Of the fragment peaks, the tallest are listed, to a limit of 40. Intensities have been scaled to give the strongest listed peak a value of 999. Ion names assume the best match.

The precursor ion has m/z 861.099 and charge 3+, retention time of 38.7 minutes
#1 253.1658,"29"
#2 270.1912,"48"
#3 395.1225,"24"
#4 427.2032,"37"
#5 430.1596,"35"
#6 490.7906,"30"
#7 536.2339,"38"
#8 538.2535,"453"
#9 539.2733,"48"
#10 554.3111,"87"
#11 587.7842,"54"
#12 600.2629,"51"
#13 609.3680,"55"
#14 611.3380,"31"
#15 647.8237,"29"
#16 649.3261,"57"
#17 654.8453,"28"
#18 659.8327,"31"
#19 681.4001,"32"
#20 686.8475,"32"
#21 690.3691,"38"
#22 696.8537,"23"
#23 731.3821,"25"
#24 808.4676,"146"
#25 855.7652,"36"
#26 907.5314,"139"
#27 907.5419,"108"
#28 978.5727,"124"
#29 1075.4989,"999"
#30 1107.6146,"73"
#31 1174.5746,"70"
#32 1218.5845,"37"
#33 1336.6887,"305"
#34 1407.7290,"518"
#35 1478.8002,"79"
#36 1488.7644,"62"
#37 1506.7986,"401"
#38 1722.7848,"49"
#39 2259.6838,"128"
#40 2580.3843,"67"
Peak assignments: b2-NH3 = 253.1658; b2 = 270.1912; internal AEND = 430.1596; y4 = 536.2339; y9²⁺ = 538.2535; b10²⁺ = 554.3111; y10²⁺ = 587.7842; b5 = 609.3680; b11²⁺ = 611.3380; y5 = 649.3261; b12-H2O²⁺ = 659.8327; b7 = 808.4676; b8 = 907.5314; b9 = 978.5727; y9 = 1075.4989; b10 = 1107.6146; y10 = 1174.5746; b12 = 1336.6887; b13 = 1407.7290; a14 = 1478.8002; b14-H2O = 1488.7644; b14 = 1506.7986
Proposed sequence: LRPIEAQVAENDAVPDDVIEEMK
Estimated confidence: near certain, 98%
Modifications: none; Chemical formula: C110H181N29O40S; Explained intensity: 82%; Cleavages seen: 12 of 22; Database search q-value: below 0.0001; Order taken from the database: L1-R2, P3-E5, A6-Q7, P15-V18, E20-K23

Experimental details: Taxonomy: Caulobacter vibrioides NA1000. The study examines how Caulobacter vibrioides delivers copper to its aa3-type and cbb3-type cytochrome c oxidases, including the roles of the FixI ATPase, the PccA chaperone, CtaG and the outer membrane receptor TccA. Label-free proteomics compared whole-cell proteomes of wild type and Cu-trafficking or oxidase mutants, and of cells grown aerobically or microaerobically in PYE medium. Sample conditions: strain: NA1000; material: whole cells. Proteolytic enzyme: trypsin. MS instrument: timsTOF Pro.